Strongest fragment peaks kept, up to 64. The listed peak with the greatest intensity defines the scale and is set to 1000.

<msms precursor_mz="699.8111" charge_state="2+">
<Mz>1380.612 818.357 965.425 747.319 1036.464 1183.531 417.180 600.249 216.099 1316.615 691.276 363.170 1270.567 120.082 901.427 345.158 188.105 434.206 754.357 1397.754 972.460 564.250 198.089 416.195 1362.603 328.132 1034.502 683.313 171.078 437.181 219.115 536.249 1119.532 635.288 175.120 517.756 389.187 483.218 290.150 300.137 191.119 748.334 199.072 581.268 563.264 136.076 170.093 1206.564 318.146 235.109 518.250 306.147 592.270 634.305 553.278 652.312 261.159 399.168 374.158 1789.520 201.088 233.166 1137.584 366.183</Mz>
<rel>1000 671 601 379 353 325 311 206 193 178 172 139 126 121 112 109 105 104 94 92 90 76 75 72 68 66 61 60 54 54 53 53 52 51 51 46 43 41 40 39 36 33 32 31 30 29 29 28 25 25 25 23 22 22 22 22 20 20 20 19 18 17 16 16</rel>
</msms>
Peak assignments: 175.12 = y1 +R | 290.15 = y2 +D | 437.18 = y3 +M[+15.9949] | 600.25 = y4 +Y | 747.32 = y5 +F | 374.16 = y5^2 | 818.36 = y6 +A | 965.43 = y7 +F | 483.22 = y7^2 | 1036.46 = y8 +A | 1183.53 = y9 +F | 592.27 = y9^2 | 1270.57 = y10 +S | 216.10 = b2 +QS | 363.17 = b3 +F | 434.21 = b4 +A | 652.31 = b6 +FA | 536.25 = y4-64 | 754.36 = y6-64 | 901.43 = y7-64 | 972.46 = y8-64 | 1119.53 = y9-64 | 1206.56 = y10-64 | 198.09 = b2-18 | 199.07 = b2-17 | 345.16 = b3-18 | 416.20 = b4-18 | 417.18 = b4-17 | 563.26 = b5-18 | 564.25 = b5-17 | 634.31 = b6-18 | 635.29 = b6-17 | 188.11 = a2 | 191.12 = int(FA-28) | 219.12 = int(FA) | 235.11 = int(SF) | 306.15 = int(SFA) | 366.18 = int(FAF) | 120.08 = Imm-F | 136.08 = Imm-Y
Match: QSFAFAFYM[+15.9949]DR (0.99)
PTMs: oxidation on M9
Cleavages seen: 10 of 10
From protein: Elongation factor 1 alpha-like protein (C1K9U9)
Protein positions: 43-53
Precursor neutral mass: 1397.608 Da
Order not shown by the fragments: none

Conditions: Sample species: Diplonema papillatum. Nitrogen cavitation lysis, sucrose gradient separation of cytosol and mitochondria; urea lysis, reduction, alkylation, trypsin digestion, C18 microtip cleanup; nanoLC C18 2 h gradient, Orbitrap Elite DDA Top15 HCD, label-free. The sample: strain: ATCC 50162; material: cells; medium: ocean salt medium with 1% horse serum and 0.04% yeast extract; time: late exponential phase. enzyme=trypsin. The instrument was LTQ Orbitrap Elite. Fragments with a clear isotope pattern were recalculated as singly charged ions.